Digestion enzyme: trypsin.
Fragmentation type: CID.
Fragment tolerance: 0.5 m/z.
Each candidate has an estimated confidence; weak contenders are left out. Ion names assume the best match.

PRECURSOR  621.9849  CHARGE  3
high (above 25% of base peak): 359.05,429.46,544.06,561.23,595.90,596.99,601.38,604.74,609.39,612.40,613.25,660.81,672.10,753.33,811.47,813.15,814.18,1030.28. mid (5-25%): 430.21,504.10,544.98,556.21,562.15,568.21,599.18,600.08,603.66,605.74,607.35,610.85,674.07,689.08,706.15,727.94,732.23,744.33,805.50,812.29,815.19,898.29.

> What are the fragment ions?
359.05 -> y3, 429.46 -> y7++, 504.10 -> b8++, 544.06 -> y5, 544.98 -> y5 isotope, 568.21 -> y9++, 596.99 -> b9++, 660.81 -> b10++, 672.10 -> y6, 689.08 -> b11++, 744.33 -> b12-H2O++, 753.33 -> b12++, 811.47 -> y13++

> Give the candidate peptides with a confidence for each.
LKPEVYEFWQGQPSR (99%)